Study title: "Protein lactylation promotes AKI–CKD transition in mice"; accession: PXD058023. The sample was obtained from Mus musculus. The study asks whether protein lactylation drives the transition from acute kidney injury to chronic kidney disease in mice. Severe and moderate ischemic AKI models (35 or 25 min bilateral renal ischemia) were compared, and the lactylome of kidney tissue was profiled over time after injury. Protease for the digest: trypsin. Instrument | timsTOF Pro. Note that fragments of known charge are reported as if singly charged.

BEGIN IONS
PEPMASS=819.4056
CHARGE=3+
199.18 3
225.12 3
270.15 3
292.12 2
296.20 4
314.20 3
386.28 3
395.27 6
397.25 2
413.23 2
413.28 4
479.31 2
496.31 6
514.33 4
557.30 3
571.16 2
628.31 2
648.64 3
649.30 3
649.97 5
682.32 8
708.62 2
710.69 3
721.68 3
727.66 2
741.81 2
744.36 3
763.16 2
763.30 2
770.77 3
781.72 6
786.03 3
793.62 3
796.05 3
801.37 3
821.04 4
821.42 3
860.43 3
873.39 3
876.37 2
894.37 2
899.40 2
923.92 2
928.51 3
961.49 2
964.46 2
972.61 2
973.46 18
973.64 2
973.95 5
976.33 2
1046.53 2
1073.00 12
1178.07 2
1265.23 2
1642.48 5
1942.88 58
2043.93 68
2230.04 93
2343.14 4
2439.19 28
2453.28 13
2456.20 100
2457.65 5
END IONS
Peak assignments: 2456.20 (p) | 2230.04 (y19) | 2043.93 (y17) | 1942.88 (y16) | 395.27 (b4-H2O) | 496.31 (b5-H2O) | 296.20 (b3-H2O) | 514.33 (b5) | 413.28 (b4) | 2343.14 (y20) | 199.18 (a2) | 314.20 (b3) | 928.51 (b9) | 894.37 (y7) | 876.37 (y7-H2O)
Leading candidate: LLSVTPTSEGYSIK[hydroxyisobutyryl]C[Carbamidomethyl]EYSAHK
ID confidence: 0.35
Neutral mass: 2455.195 Da